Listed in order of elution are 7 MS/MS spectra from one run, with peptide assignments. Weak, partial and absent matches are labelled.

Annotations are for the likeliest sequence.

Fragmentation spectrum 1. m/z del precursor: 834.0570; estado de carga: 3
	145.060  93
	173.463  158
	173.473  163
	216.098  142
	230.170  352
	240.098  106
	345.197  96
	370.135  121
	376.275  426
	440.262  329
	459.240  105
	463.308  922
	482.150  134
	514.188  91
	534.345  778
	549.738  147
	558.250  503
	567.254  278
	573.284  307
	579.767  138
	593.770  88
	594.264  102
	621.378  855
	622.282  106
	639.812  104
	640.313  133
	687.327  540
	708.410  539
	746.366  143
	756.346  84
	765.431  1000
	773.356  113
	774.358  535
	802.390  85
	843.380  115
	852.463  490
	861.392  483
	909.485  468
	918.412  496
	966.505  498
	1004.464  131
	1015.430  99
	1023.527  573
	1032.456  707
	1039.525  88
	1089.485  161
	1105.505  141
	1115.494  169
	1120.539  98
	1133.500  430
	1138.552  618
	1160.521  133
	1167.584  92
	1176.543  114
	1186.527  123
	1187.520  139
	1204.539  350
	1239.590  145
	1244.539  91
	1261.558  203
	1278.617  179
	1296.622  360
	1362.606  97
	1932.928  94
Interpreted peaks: 376.275 y1+ +K[TMT6plex]; 463.308 y2+ +S; 534.345 y3+ +A; 621.378 y4+ +S; 708.410 y5+ +S; 765.431 y6+ +G; 852.463 y7+ +S; 909.485 y8+ +G; 966.505 y9+ +G; 1023.527 y10+ +G; 1138.552 y11+ +N[Deamidated]; 1239.590 y12+ +T; 1296.622 y13+ +G; 345.197 b1+ +[TMT6plex]-D; 459.240 b2+ +N; 573.284 b3+ +N; 687.327 b4+ +N; 774.358 b5+ +S; 861.392 b6+ +S; 918.412 b7+ +G; 1032.456 b8+ +N; 1133.500 b9+ +T; 1204.539 b10+ +A; 1261.558 b11+ +G; 1362.606 b12+ +T; 1120.539 y11-H2O+; 1278.617 y13-H2O+; 639.812 y13-H2O++; 756.346 b5-H2O+; 843.380 b6-H2O+; 1015.430 b8-NH3+; 1115.494 b9-H2O+; 1186.527 b10-H2O+; 1187.520 b10-NH3+; 1244.539 b11-NH3+; 746.366 a5+; 1004.464 a8+; 1105.505 a9+; 1176.543 a10+; 145.060 SG internal; 216.098 NT internal; 230.170 intact tag; 640.313 y13-H2O++ iso1
Sequences that fit:
1. [TMT6plex]-DNNNSSGNTAGTN[Deamidated]GGGSGSSASK[TMT6plex] 0.98
PTMs: a TMT 6/10/11-plex tag on the N-terminus, deamidation on N13 and a TMT 6/10/11-plex tag on K23
Bond coverage: 22 of 22

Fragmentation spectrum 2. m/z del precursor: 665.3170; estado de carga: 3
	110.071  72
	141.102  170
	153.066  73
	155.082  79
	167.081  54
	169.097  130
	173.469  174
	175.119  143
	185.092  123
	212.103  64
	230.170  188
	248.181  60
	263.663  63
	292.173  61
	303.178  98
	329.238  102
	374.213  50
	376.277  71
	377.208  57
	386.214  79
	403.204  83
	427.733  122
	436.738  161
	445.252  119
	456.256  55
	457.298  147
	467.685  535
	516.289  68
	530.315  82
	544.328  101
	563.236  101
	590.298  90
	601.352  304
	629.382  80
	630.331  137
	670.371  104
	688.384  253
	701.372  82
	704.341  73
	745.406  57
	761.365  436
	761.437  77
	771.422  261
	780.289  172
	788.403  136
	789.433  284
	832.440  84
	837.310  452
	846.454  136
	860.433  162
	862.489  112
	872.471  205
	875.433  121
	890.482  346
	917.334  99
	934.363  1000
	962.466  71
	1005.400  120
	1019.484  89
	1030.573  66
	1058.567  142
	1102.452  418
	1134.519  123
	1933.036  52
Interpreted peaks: 175.119 y1+ +R; 303.178 y3+ +AG; 374.213 y4+ +A; 445.252 y5+ +A; 516.289 y6+ +A; 630.331 y7+ +N; 701.372 y8+ +A; 788.403 y9+ +S; 875.433 y10+ +S; 962.466 y11+ +S; 1019.484 y12+ +G; 1134.519 y13+ +N[Deamidated]; 590.298 b4+; 704.341 b6+ +GG; 761.365 b7+ +G; 860.433 b8+ +V; 832.440 a8+; 230.170 intact tag
Sequences that fit:
1. [TMT6plex]-ASSDGGGVN[Deamidated]GSSSANAAAAGR 0.98
PTMs: a TMT 6/10/11-plex tag on the N-terminus and deamidation on N9
Bond coverage: 15 of 20

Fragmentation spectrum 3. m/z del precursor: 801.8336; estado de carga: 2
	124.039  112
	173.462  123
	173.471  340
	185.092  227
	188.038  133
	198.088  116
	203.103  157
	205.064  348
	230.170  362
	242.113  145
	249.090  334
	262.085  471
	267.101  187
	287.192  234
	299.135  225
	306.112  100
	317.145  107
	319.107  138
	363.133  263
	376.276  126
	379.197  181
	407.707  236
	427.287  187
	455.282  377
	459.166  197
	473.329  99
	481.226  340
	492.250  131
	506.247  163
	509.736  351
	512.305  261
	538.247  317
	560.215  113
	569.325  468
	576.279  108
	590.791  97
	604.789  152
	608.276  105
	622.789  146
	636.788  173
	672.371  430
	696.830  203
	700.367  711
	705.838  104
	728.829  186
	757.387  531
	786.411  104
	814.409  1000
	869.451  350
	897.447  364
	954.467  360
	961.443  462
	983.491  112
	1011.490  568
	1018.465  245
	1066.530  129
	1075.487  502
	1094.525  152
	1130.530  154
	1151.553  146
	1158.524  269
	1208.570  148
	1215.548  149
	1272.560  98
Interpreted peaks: 287.192 b1+ +[TMT6plex]-G; 455.282 b3+ +PA; 512.305 b4+ +G; 569.325 b5+ +G; 700.367 b6+ +M; 757.387 b7+ +G; 814.409 b8+ +G; 961.443 b9+ +M[Oxidation]; 1018.465 b10+ +G; 1075.487 b11+ +G; 897.447 b9-CH4SO+; 954.467 b10-CH4SO+; 1011.490 b11-CH4SO+; 427.287 a3+; 672.371 a6+; 786.411 a8+; 262.085 GGM[Oxidation] internal; 319.107 GGM[Oxidation]G internal; 230.170 intact tag
Sequences that fit:
1. [TMT6plex]-GPAGGMGGM[Oxidation]GGMGGMM picked at isotope +2 0.99
PTMs: a TMT 6/10/11-plex tag on the N-terminus and oxidation on M9
Bond coverage: 10 of 15

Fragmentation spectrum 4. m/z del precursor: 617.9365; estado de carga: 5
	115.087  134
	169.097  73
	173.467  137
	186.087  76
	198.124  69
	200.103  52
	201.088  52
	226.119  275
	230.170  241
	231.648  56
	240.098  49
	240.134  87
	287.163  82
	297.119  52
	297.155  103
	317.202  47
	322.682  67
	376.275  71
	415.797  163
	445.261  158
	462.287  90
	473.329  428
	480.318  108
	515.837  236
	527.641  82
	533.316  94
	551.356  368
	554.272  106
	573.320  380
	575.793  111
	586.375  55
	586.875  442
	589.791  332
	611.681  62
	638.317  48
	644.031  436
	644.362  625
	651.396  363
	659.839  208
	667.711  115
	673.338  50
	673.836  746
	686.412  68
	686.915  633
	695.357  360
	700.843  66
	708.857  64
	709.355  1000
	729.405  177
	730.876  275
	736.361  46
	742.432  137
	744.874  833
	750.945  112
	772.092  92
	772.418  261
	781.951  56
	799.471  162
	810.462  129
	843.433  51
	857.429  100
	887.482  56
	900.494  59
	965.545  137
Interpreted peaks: none
Sequences that fit: no confident match

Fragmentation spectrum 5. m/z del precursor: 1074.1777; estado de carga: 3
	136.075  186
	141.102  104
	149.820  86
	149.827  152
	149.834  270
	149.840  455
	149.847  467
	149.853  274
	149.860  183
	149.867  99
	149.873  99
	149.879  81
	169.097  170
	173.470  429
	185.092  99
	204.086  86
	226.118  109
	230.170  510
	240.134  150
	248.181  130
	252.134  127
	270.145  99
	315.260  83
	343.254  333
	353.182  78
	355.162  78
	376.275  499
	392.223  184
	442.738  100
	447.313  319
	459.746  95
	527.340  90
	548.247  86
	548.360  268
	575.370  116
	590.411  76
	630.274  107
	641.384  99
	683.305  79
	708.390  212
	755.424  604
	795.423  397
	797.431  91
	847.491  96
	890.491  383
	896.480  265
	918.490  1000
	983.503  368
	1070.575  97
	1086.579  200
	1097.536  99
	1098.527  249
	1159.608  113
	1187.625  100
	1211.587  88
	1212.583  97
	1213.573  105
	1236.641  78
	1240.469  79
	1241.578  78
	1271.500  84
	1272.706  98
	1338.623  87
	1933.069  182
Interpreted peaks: 376.275 y1+ +K[TMT6plex]; 447.313 y2+ +A; 548.360 y3+ +T; 708.390 y4+ +C[Carbamidomethyl]; 795.423 y5+ +S; 983.503 y7+ +ST; 1098.527 y8+ +N[Deamidated]; 1212.583 y9+ +N; 343.254 b1+ +[TMT6plex]-L; 527.340 b3+ +PS; 641.384 b4+ +N; 755.424 b5+ +N; 918.490 b6+ +Y; 1086.579 b8+ +PA; 1187.625 b9+ +T; 315.260 a1+; 890.491 a6+; 141.102 PA-CO internal; 169.097 PA internal; 185.092 PS internal; 252.134 PAT-H2O internal; 270.145 PAT internal; 136.075 Y immonium; 230.170 intact tag
Sequences that fit:
1. [TMT6plex]-LPSNNYPATTSGDASNSTNN[Deamidated]STSC[Carbamidomethyl]TAK[TMT6plex] picked at isotope +1 0.55
2. [TMT6plex]-LPSNNYPATTSGDASN[Deamidated]STNNSTSC[Carbamidomethyl]TAK[TMT6plex] picked at isotope +1 0.15
3. [TMT6plex]-LPSNNYPATTSGDASNSTNNSTSC[Carbamidomethyl]TAK[TMT6plex] picked at isotope +2 0.15

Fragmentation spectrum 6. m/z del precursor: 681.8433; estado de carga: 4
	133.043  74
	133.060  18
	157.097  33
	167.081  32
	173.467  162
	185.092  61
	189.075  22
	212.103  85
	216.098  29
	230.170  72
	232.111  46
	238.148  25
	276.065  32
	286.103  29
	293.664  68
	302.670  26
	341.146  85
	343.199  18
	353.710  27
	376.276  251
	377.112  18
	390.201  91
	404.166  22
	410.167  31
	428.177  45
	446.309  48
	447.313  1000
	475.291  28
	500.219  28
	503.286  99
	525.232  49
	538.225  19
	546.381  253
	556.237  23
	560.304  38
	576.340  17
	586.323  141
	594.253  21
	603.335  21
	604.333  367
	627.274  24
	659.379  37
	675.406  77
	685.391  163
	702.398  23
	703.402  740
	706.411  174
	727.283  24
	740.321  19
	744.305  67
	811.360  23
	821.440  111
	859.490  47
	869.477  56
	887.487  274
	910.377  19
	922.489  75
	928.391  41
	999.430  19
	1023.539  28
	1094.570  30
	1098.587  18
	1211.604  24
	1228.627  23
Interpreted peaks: 376.276 y1+ +K[TMT6plex]; 447.313 y2+ +A; 546.381 y3+ +V; 706.411 y4+ +C[Carbamidomethyl]; 353.710 y4++; 821.440 y5+ +D; 922.489 y6+ +T; 1023.539 y7+ +T; 1094.570 y8+ +A; 390.201 b1+ +[TMT6plex]-C[Carbamidomethyl]; 503.286 b2+ +I; 604.333 b3+ +T; 703.402 b4+ +V; 887.487 b6+ +PS; 1098.587 b8+ +PN; 586.323 b3-H2O+; 685.391 b4-H2O+; 869.477 b6-H2O+; 475.291 a2+; 576.340 a3+; 675.406 a4+; 859.490 a6+; 157.097 PS-CO internal; 167.081 PS-H2O internal; 185.092 PS internal; 212.103 PN internal; 216.098 SQ internal; 276.065 DC[Carbamidomethyl] internal; 341.146 PNE internal; 377.112 TDC[Carbamidomethyl] internal; 428.177 SPNE internal; 525.232 PSPNE internal; 556.237 PNESQ internal; 627.274 PNESQA internal; 133.043 C(cam) immonium; 230.170 intact tag
Sequences that fit:
1. [TMT6plex]-C[Carbamidomethyl]ITVPSPNESQAN[Deamidated]ATTDC[Carbamidomethyl]VAK[TMT6plex] picked at isotope +2 0.40
2. [TMT6plex]-C[Carbamidomethyl]ITVPSPNESQANATTDC[Carbamidomethyl]VAK[TMT6plex] picked at isotope +3 0.20
3. [TMT6plex]-C[Carbamidomethyl]ITVPSPN[Deamidated]ESQANATTDC[Carbamidomethyl]VAK[TMT6plex] picked at isotope +2 0.15
4. [TMT6plex]-C[Carbamidomethyl]ITVPSPNESQ[Deamidated]ANATTDC[Carbamidomethyl]VAK[TMT6plex] picked at isotope +2 0.15

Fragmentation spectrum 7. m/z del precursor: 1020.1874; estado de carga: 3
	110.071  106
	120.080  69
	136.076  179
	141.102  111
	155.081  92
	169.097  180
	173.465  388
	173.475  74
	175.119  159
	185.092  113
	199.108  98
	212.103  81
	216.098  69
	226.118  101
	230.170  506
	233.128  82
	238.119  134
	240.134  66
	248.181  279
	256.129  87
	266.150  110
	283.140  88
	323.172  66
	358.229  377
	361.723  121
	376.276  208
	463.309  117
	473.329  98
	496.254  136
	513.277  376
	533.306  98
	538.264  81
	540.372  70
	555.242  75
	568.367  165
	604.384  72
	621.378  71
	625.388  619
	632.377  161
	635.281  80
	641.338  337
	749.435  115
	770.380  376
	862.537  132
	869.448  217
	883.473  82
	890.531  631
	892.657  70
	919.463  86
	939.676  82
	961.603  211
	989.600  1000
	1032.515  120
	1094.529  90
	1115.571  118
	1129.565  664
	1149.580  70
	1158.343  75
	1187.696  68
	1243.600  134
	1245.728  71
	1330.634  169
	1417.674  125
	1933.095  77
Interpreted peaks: 175.119 y1+ +R; 513.277 y5+; 641.338 y7+ +GA; 770.380 y8+ +E; 869.448 y9+ +V; 1032.515 y10+ +Y; 1129.565 y11+ +P; 1243.600 y12+ +N; 1330.634 y13+ +S; 1417.674 y14+ +S; 358.229 b1+ +[TMT6plex]-Q; 568.367 b3+ +PL; 625.388 b4+ +G; 890.531 b7+ +PPA; 989.600 b8+ +V; 1187.696 b10+ +PT; 496.254 y5-NH3+; 540.372 a3+; 862.537 a7+; 961.603 a8+; 141.102 PA-CO internal; 155.081 GP internal; 169.097 PA internal; 185.092 PS internal; 199.108 PT internal; 212.103 NP internal; 226.118 GPA internal; 238.119 PTG-H2O internal; 256.129 PTG internal; 266.150 PPA internal; 283.140 PAN internal; 323.172 GPPA internal; 533.306 PLGPPA internal; 538.264 PTGPAN internal; 136.076 Y immonium; 230.170 intact tag
Sequences that fit:
1. [TMT6plex]-QPLGPPAVPTGPANN[Deamidated]SSNPYVEGAPSGPR 0.35
2. [TMT6plex]-QPLGPPAVPTGPANNSSNPYVEGAPSGPR picked at isotope +1 0.30
3. [TMT6plex]-QPLGPPAVPTGPAN[Deamidated]NSSNPYVEGAPSGPR 0.25

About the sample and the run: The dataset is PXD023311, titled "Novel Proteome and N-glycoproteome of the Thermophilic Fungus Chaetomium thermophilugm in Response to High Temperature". Taxon: Thermochaetoides thermophila. Sample conditions: strain: CGMCC 3.17990; material: mycelium; medium: CCM medium; time: 3 days growth; temperature: 30, 50 and 55 °C mixed in one TMT set; fraction: 1. Protease: trypsin. MS instrument: Q Exactive Plus | fragmentation: HCD.